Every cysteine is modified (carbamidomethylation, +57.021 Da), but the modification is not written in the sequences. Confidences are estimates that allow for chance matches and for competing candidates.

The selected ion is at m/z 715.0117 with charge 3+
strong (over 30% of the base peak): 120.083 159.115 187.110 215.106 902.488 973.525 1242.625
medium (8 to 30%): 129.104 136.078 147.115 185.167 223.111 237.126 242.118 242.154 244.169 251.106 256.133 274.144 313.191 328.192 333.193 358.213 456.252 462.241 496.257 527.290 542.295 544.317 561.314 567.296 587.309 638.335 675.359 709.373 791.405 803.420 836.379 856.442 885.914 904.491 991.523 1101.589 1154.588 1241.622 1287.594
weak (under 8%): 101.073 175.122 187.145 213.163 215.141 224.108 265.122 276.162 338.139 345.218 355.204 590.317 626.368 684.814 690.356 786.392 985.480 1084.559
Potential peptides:
1) GTTLVMATHDMEFAAAYGTR (65%)
2) GTTIVMATHDMEFAAAYGTR (35%)
Peak annotations under the best match:
- immonium F, 120.083
- immonium Y, 136.078
- y6, 638.335
- y5, 567.296
- y4, 496.257
- y7, 709.373
- b3-H2O, 242.118
- y16(2+), 885.914
- y15(2+), 836.379
- y8, 856.442
- y3, 333.193
- b12, 1287.594
- y1, 175.122
- y12(2+), 684.814
- b4-H2O, 355.204
- y9, 985.480
Probably co-isolated: DVLQAVQMSVNPK (2+), giving y1 147.115, b2 215.106, y2 244.169, b3 328.192, y3 358.213, b4 456.252, b5 527.290, y5 544.317, y6 675.359, y7 803.420, y8 902.488, y9 973.525, y10 1101.589

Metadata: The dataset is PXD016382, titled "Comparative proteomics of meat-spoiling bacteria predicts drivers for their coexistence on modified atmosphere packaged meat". The sample: material: bacterial cells; medium: meat simulation medium; time: exponential growth phase. The protease used was trypsin. MS instrument: Q Exactive HF-X | fragmentation: HCD.